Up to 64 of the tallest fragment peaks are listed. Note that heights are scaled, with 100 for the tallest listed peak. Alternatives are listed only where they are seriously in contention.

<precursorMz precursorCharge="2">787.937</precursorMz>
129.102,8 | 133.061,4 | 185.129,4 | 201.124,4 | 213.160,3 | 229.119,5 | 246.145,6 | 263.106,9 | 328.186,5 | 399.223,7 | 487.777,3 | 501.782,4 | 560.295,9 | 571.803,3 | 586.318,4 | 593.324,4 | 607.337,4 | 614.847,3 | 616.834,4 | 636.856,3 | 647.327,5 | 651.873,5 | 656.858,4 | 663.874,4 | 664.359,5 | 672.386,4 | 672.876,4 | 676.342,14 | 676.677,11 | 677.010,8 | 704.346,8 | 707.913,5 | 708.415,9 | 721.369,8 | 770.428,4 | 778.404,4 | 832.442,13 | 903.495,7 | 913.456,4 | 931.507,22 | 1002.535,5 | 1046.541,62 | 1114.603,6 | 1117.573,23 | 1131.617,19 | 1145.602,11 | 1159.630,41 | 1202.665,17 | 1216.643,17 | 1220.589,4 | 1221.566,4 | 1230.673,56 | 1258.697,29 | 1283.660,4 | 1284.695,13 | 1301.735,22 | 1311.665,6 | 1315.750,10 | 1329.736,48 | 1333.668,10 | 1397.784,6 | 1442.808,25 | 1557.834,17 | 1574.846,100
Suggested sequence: RAAFNSGKVDIVAIN
Confidence: confident
Other candidates: none in contention
Chemical formula: C69H115N21O21
Monoisotopic mass: 1573.8576 Da
Explained intensity: 40%
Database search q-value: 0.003
Neutral mass: 1573.859 Da
Assignments:
129.102,8 = ? | 133.061,4 = y1 | 185.129,4 = ? | 201.124,4 = ? | 213.160,3 = ? | 229.119,5 = y2-NH3 | 246.145,6 = y2 | 263.106,9 = ? | 328.186,5 = internal VDI | 399.223,7 = y4-NH3 | 487.777,3 = ? | 501.782,4 = ? | 560.295,9 = b5 | 571.803,3 = b11-NH3 2+ | 586.318,4 = ? | 593.324,4 = ? | 607.337,4 = ? | 614.847,3 = ? | 616.834,4 = ? | 636.856,3 = ? | 647.327,5 = b6 | 651.873,5 = ? | 656.858,4 = b13-NH3 2+ | 663.874,4 = ? | 664.359,5 = ? | 672.386,4 = ? | 672.876,4 = ? | 676.342,14 = ? | 676.677,11 = ? | 677.010,8 = ? | 704.346,8 = b7 | 707.913,5 = ? | 708.415,9 = ? | 721.369,8 = ? | 770.428,4 = ? | 778.404,4 = ? | 832.442,13 = b8 | 903.495,7 = ? | 913.456,4 = ? | 931.507,22 = b9 | 1002.535,5 = ? | 1046.541,62 = b10 | 1114.603,6 = ? | 1117.573,23 = ? | 1131.617,19 = ? | 1145.602,11 = ? | 1159.630,41 = b11 | 1202.665,17 = ? | 1216.643,17 = ? | 1220.589,4 = ? | 1221.566,4 = ? | 1230.673,56 = ? | 1258.697,29 = b12 | 1283.660,4 = ? | 1284.695,13 = ? | 1301.735,22 = a13 | 1311.665,6 = ? | 1315.750,10 = ? | 1329.736,48 = b13 | 1333.668,10 = ? | 1397.784,6 = ? | 1442.808,25 = b14 | 1557.834,17 = ? | 1574.846,100 = ?

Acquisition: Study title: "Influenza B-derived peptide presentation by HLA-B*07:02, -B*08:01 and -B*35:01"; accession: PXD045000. organism=Homo sapiens. Sample conditions: strain: C1R.B*07:02; material: B-lymphoblastoid cells; genotype: transfected with HLA-B*07:02; treatment: uninfected; extract: HLA class I peptides immunopurified with W6/32 antibody; fraction: pool 8. There was no protease digestion in this experiment. Instrument: Q Exactive.